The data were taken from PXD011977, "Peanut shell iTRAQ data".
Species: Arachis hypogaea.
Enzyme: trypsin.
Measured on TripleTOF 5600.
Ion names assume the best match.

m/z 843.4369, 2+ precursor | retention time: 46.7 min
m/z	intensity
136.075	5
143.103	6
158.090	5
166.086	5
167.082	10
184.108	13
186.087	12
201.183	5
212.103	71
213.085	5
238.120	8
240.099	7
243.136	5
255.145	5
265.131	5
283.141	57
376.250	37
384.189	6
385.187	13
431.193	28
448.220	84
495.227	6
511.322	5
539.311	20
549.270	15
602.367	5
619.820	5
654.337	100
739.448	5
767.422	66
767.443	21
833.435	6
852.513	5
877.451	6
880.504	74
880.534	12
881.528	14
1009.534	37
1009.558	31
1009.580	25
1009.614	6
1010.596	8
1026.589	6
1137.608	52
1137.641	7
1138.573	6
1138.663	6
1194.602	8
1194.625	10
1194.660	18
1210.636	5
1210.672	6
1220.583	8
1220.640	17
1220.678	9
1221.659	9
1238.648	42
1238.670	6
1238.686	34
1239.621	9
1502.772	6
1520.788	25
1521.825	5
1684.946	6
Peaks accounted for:
m/z 136.075: imm Y
m/z 158.090: int. NA-CO
m/z 166.086: y1
m/z 184.108: int. PN-CO
m/z 186.087: int. NA
m/z 212.103: int. PN
m/z 243.136: int. LE
m/z 283.141: int. PNA
m/z 376.250: b1
m/z 384.189: int. TPNA
m/z 431.193: y4-NH3
m/z 448.220: y4
m/z 511.322: a2
m/z 539.311: b2
m/z 549.270: y5
m/z 654.337: b3
m/z 767.422: b4
m/z 852.513: a5
m/z 880.504: b5
m/z 1009.558: b6
m/z 1137.608: b7
m/z 1220.640: b8-H2O
m/z 1238.648: b8
m/z 1502.772: b11-H2O
m/z 1520.788: b11
Ranked matches:
#1 [+304.2054]-AYDLLEQTPNAF [0.99]
Mods: an iTRAQ 8-plex tag on the N-terminus
Chemical formula: C70[13C]7H116N17[15N]O24
Mass error: -1.3 ppm
Cleavages seen: 9 of 11
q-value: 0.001
Order not shown by the fragments: P9-A11